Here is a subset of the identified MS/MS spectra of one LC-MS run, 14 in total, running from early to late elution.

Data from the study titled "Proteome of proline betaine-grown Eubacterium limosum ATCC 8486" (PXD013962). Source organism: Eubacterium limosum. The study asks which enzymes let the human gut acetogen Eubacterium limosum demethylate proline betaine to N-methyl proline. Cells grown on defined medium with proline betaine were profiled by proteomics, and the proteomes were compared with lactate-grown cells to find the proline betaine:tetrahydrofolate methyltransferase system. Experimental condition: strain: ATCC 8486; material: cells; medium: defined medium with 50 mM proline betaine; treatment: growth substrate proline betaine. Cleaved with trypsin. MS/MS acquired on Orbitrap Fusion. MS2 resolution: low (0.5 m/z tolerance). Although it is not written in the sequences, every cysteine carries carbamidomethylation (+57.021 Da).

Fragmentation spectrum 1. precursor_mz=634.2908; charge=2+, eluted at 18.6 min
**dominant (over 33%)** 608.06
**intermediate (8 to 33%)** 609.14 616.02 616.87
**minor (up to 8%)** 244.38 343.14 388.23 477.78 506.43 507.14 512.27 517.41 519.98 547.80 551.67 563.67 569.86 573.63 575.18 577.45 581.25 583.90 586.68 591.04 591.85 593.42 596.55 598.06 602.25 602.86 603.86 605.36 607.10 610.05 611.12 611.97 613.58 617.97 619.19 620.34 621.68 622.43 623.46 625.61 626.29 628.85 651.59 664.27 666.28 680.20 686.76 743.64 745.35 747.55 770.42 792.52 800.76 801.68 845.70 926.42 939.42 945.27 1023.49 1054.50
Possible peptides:
- SPGSM(ox)GASAYPAR (probable, 90%)
Ion assignments:
343.14  y3 +PAR
506.43  y4 +Y
577.45  y5 +A
664.27  y6 +S
939.42  y9 +M(ox)GA
591.04  y12++ +PGS

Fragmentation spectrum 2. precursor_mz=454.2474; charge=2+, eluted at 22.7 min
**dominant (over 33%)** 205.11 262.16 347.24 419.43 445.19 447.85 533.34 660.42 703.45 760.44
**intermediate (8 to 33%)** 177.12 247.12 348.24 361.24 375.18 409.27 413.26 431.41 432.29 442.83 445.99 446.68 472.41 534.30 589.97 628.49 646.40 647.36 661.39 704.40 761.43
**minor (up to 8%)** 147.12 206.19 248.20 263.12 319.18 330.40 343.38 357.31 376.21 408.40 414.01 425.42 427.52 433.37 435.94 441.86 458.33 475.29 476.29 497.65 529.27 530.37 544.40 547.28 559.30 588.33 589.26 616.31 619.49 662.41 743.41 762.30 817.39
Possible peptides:
- FGGLTAVDK (secure, 99%)
Ion assignments:
147.12  y1 +K
361.24  y3 +VD
432.29  y4 +A
533.34  y5 +T
703.45  y7 +GL
760.44  y8 +G
205.11  b2 +FG
375.18  b4 +GL
476.29  b5 +T
547.28  b6 +A
761.43  b8 +VD
357.31  b4-H2O
458.33  b5-H2O
529.27  b6-H2O
177.12  a2
262.16  y2 or b3
628.49  y6-H2O or b7-H2O
646.40  y6 or b7
445.19  prec-H2O++
376.21  b4 M+1
433.37  y4 M+1
534.30  y5 M+1
704.40  y7 M+1
762.30  b8 M+1

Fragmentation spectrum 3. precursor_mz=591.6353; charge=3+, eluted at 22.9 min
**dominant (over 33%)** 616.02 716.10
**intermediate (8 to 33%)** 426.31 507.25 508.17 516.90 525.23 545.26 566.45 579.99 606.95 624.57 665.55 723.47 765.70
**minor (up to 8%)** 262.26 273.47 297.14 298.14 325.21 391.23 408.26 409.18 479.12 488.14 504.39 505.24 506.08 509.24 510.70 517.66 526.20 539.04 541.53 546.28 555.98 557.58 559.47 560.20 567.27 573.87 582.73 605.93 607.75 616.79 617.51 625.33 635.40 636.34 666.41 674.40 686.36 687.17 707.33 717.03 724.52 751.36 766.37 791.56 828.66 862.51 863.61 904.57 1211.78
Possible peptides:
- ENVTVVVKDDEPSVDK (secure, 99%)
Ion assignments:
262.26  y2 +DK
545.26  y5 +PSV
674.40  y6 +E
904.57  y8 +DD
516.90  y9++ +K
566.45  y10++ +V
616.02  y11++ +V
665.55  y12++ +V
716.10  y13++ +T
765.70  y14++ +V
606.95  y11-H2O++
325.21  b3-H2O
525.23  b5-H2O
723.47  b7-H2O
426.31  b8-H2O++ or b4-H2O
546.28  y5 M+1
724.52  b7-H2O M+1

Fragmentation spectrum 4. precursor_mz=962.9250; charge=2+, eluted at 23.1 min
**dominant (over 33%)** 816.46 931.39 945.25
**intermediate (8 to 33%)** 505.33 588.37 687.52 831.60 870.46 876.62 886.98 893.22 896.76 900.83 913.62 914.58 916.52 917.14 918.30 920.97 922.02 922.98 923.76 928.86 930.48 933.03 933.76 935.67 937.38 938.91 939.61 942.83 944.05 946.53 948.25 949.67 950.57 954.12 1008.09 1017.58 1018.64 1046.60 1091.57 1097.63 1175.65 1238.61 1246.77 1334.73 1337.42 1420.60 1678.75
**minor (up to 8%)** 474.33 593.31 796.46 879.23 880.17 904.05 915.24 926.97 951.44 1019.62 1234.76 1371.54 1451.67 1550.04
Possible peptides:
- VM(ox)EESSAETEEVNAVER (secure, 99%)
Ion assignments:
474.33  y4
588.37  y5 +N
687.52  y6 +V
816.46  y7 +E
1046.60  y9 +TE
1175.65  y10 +E
1246.77  y11 +A
1420.60  y13 +SS
1678.75  y15 +EE
913.62  y16++ +M(ox)
505.33  b4
1238.61  b11
1451.67  b13 +VN
954.12  prec-H2O++

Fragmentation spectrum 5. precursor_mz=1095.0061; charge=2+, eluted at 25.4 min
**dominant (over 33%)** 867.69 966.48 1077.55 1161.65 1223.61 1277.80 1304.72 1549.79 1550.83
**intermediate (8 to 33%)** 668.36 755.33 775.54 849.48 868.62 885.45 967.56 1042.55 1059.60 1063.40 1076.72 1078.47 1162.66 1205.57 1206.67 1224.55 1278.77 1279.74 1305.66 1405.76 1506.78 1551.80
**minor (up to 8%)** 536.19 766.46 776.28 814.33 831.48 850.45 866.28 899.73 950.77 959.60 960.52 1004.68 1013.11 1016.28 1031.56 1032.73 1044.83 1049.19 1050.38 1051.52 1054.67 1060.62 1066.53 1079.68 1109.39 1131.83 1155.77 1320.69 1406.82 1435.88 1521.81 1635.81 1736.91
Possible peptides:
- TGM(ox)FTETTPIQPNSPYSSSK (secure, 99%)
Ion assignments:
668.36  y6
755.33  y7 +S
966.48  y9 +PN
1304.72  y12 +PIQ
1405.76  y13 +T
1506.78  y14 +T
1635.81  y15 +E
1736.91  y16 +T
885.45  b8
1223.61  b11 +PIQ
1320.69  b12 +P
1521.81  b14 +NS
536.19  b5-H2O
766.46  b7-H2O
1205.57  b11-H2O
1077.55  b10-H2O or y10-NH3
967.56  y9 M+1
1206.67  b11-H2O M+1
1224.55  b11 M+1
1305.66  y12 M+1
1406.82  y13 M+1

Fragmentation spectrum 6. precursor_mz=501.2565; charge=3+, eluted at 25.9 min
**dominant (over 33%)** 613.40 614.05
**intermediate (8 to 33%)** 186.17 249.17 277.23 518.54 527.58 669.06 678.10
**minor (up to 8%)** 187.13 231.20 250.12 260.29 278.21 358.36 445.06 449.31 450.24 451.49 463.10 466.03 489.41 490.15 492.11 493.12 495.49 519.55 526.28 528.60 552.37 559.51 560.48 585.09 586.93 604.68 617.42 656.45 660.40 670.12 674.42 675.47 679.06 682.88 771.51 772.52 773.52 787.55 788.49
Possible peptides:
- FEGDEHLDTVVLK (secure, 99%)
Ion assignments:
559.51  y5
674.42  y6 +D
787.55  y7 +L
527.58  y9++ +EH
613.40  y11++ +GD
678.10  y12++ +E
277.23  b2 +FE
449.31  b4 +GD
518.54  y9-H2O++
669.06  y12-H2O++
249.17  a2
450.24  b4 M+1
560.48  y5 M+1
675.47  y6 M+1
788.49  y7 M+1

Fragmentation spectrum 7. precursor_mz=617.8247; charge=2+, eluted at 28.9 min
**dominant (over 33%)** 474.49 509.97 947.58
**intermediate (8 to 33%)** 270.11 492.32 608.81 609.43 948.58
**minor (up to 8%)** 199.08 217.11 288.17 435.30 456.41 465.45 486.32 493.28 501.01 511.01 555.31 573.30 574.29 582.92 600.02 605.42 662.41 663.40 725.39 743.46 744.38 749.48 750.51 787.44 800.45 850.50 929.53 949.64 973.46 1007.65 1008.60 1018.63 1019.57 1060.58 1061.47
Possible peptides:
- DTAPTSGLGFIR (secure, 99%)
Ion assignments:
435.30  y3 +FIR
492.32  y4 +G
605.42  y5 +L
662.41  y6 +G
749.48  y7 +S
850.50  y8 +T
947.58  y9 +P
474.49  y9++
1018.63  y10 +A
509.97  y10++
217.11  b2 +DT
573.30  b6
743.46  b8 +GL
800.45  b9 +G
1060.58  b11 +FI
465.45  y9-H2O++
199.08  b2-H2O
270.11  b3-H2O
555.31  b6-H2O
725.39  b8-H2O
608.81  prec-H2O++
493.28  y4 M+1
574.29  b6 M+1
663.40  y6 M+1
744.38  b8 M+1
750.51  y7 M+1
948.58  y9 M+1
1019.57  y10 M+1
1061.47  b11 M+1

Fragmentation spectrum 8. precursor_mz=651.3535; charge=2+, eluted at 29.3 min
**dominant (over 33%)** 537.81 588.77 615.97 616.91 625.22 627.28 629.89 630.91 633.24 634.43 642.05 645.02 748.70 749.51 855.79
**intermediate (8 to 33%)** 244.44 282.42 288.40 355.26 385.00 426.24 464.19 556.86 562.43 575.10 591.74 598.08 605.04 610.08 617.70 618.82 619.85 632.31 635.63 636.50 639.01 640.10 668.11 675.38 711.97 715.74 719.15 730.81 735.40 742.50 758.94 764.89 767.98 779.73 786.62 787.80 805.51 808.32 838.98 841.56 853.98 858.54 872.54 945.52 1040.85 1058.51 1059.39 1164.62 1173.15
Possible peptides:
- HGQFFQLSLPK (probable, 90%)
Ion assignments:
1164.62  y10
858.54  b7
945.52  b8 +S
1058.51  b9 +L
426.24  y4-H2O
642.05  prec-H2O++
1059.39  b9 M+1

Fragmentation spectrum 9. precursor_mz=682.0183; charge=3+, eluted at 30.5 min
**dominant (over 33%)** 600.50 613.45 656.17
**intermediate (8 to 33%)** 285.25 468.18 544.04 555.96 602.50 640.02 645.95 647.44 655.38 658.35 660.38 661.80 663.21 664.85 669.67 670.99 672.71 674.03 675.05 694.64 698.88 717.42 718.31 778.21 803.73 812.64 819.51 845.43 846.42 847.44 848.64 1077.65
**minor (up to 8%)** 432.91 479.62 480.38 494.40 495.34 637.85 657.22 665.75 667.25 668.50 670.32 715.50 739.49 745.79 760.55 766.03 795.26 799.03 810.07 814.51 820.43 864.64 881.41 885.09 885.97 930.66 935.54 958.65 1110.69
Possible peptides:
- FNHHGLIPAVLQDYYTR (secure, 99%)
Ion assignments:
602.50  y4
717.42  y5 +D
845.43  y6 +Q
958.65  y7 +L
613.45  y10++ +PAV
819.51  b7
494.40  b9++ +PA
544.04  b10++ +V
600.50  b11++ +L
664.85  b12++ +Q
803.73  b14++ +DY
885.09  b15++ +Y
935.54  b16++ +T
555.96  y9-H2O++
655.38  b12-H2O++
820.43  b7 M+1
846.42  y6 M+1

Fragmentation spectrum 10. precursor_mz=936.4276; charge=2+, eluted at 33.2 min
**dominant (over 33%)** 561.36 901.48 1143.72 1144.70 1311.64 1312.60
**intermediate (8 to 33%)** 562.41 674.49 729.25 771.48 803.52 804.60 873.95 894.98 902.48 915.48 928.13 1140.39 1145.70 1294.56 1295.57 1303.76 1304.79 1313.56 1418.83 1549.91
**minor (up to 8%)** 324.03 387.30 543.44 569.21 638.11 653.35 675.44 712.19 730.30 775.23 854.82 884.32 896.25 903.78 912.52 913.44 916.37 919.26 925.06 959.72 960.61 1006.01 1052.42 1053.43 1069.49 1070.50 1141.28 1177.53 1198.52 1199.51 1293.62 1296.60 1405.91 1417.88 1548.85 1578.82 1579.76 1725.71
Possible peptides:
- YCMNCPSGVEIPGLFK (secure, 99%)
Ion assignments:
561.36  y5
674.49  y6 +I
803.52  y7 +E
959.72  y9 +GV
1143.72  y11 +PS
1303.76  y12 +C
1417.88  y13 +N
1548.85  y14 +M
324.03  b2 +YC
569.21  b4 +MN
729.25  b5 +C
913.44  b7 +PS
1069.49  b9 +GV
1198.52  b10 +E
1311.64  b11 +I
1578.82  b14 +PGL
1725.71  b15 +F
543.44  y5-H2O
712.19  b5-NH3
896.25  b7-NH3
1052.42  b9-NH3
1293.62  b11-H2O
1294.56  b11-NH3
562.41  y5 M+1
675.44  y6 M+1
730.30  b5 M+1
804.60  y7 M+1
1053.43  b9-NH3 M+1
1144.70  y11 M+1
1199.51  b10 M+1
1295.57  b11-NH3 M+1
1304.79  y12 M+1
1312.60  b11 M+1
1418.83  y13 M+1

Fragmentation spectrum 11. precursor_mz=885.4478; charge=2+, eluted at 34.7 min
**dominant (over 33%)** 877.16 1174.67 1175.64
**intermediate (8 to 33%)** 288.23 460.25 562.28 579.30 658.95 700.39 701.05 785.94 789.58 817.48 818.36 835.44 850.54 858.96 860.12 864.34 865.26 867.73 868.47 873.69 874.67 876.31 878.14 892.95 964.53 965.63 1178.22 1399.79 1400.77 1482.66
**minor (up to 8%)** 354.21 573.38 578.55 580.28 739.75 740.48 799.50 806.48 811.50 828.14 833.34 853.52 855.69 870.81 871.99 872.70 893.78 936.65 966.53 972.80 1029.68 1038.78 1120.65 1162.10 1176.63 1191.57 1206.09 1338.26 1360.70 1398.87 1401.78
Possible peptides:
- QAGNPQPIFDEIGDLR (secure, 99%)
Ion assignments:
288.23  y2 +LR
460.25  y4 +GD
573.38  y5 +I
817.48  y7 +DE
964.53  y8 +F
1174.67  y10 +PI
1399.79  y12 +PQ
700.39  y12++
785.94  y14++ +GN
806.48  b8
1482.66  b14
799.50  y7-H2O
354.21  b4-NH3
579.30  b6-NH3
936.65  b9-NH3
876.31  prec-H2O++
580.28  b6-NH3 M+1
818.36  y7 M+1
965.63  y8 M+1
1175.64  y10 M+1
1400.77  y12 M+1

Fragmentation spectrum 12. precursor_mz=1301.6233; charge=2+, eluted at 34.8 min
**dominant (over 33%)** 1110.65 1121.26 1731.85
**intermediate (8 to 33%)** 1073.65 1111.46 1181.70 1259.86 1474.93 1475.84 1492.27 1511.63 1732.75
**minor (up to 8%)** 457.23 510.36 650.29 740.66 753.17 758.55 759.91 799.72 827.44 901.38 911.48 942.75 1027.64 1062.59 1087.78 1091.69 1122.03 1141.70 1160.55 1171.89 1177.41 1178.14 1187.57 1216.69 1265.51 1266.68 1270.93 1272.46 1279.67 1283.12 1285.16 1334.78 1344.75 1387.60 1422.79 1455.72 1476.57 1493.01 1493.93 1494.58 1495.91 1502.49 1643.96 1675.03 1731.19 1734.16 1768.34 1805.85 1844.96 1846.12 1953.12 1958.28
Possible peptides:
- TFLPEGLIGYNESAPAYEYNPEK (secure, 99%)
Ion assignments:
650.29  y5
1110.65  y9
1181.70  y10 +A
1511.63  y13 +NES
1675.03  y14 +Y
1731.85  y15 +G
1844.96  y16 +I
1121.26  y20++
758.55  b7
1091.69  b10 +IGY
1334.78  b12 +NE
1493.01  b14 +SA
1953.12  b18
740.66  b7-H2O
1073.65  b10-H2O
1474.93  b14-H2O
1643.96  b16-NH3
1111.46  y9 M+1
1493.93  b14 M+1
1732.75  y15 M+1
1846.12  y16 M+1

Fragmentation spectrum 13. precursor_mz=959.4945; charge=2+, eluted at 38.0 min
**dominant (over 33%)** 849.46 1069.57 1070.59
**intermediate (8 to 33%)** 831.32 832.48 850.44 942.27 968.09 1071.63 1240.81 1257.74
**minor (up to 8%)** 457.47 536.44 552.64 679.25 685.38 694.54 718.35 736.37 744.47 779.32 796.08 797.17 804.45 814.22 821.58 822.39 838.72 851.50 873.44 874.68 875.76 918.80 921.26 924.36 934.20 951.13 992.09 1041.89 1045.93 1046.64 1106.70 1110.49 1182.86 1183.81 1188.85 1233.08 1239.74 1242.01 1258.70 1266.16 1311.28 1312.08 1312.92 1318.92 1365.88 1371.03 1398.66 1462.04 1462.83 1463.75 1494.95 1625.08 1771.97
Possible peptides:
- MLFESAGIPVGPYVYFK (probable, 90%)
Ion assignments:
873.44  y7
1069.57  y9 +PV
1239.74  y11 +GI
679.25  b6
736.37  b7 +G
849.46  b8 +I
1771.97  b16
718.35  b7-H2O
831.32  b8-H2O
832.48  b8-H2O M+1
850.44  b8 M+1
1070.59  y9 M+1

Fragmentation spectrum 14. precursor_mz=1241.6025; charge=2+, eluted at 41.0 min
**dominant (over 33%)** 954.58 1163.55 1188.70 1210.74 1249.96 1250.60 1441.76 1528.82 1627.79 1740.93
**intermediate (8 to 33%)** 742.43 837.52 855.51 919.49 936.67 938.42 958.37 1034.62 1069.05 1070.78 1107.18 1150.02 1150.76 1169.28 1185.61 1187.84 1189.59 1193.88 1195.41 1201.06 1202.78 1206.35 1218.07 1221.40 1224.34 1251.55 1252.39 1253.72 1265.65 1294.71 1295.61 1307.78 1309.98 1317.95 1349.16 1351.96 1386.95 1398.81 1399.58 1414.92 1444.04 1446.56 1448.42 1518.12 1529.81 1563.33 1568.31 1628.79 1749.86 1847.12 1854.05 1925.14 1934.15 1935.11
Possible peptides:
- TAEGQAALIVSFMEDDAALSDSIK (secure, 99%)
Ion assignments:
919.49  y9
1034.62  y10 +D
1163.55  y11 +E
1294.71  y12 +M
1441.76  y13 +F
1528.82  y14 +S
1627.79  y15 +V
1740.93  y16 +I
1854.05  y17 +L
1925.14  y18 +A
742.43  b8
855.51  b9 +I
954.58  b10 +V
1188.70  b12 +SF
1749.86  b17
837.52  b9-H2O
936.67  b10-H2O
1189.59  b12 M+1
1295.61  y12 M+1
1529.81  y14 M+1
1628.79  y15 M+1